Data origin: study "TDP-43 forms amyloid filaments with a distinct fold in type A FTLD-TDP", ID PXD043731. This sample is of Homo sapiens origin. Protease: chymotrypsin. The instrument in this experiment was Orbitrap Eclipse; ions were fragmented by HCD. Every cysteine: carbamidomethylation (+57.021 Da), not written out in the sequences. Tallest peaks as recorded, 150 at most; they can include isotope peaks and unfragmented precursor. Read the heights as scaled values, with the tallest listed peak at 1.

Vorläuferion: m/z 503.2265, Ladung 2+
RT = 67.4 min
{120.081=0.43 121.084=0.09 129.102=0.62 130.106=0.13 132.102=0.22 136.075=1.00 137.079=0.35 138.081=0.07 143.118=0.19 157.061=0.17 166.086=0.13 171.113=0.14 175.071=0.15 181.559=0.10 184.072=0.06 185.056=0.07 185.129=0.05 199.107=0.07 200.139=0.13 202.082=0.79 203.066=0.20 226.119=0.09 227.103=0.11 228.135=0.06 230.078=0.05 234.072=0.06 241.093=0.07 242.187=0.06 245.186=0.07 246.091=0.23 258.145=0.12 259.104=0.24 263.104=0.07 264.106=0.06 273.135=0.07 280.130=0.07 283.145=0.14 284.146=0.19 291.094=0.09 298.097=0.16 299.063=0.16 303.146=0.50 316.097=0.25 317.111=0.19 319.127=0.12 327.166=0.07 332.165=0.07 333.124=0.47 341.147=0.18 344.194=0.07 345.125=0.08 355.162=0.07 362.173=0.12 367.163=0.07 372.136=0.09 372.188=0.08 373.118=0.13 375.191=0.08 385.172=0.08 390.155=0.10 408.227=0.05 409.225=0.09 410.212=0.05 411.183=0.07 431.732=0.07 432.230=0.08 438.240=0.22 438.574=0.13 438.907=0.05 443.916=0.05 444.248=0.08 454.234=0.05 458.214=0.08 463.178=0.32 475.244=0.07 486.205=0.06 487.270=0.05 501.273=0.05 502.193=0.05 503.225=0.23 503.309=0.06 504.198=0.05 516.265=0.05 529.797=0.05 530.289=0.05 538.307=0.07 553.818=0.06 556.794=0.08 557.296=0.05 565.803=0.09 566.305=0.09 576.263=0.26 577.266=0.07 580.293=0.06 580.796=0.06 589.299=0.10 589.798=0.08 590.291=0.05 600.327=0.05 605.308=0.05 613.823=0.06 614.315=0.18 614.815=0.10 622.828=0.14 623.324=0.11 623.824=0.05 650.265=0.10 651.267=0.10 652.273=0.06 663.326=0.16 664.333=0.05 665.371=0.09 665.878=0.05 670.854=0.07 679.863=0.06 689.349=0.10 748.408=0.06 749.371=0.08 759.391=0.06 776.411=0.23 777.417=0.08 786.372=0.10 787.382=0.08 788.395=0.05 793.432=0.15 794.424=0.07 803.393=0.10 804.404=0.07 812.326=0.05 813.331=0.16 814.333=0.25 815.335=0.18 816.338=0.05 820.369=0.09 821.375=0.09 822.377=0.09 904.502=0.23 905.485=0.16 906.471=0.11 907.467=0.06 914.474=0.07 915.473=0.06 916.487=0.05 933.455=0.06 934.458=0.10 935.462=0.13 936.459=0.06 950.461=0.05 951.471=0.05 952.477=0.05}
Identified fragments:
  120.081 imm F
  121.084 imm F iso1
  166.086 y1
  175.071 a2
  185.056 b2-H2O
  203.066 b2
  303.146 y2
  317.111 b3
  463.178 y3
  503.225 p++
  576.263 y4
  577.266 y4 iso1
  689.349 y5
  786.372 y6-NH3
  787.382 y6-NH3 iso1
  803.393 y6
Candidate: SDNILCHF (99%)
Calculated monoisotopic mass: 1004.4386 Da; Precursor mass error: -0.1 ppm; Backbone bonds with an ion: 6 of 7; Protein: Mitochondrial 2-oxoglutarate/malate carrier protein (SLC25A11, Q02978); Protein's organism: Homo sapiens; Stretches of unproven order: S1-D2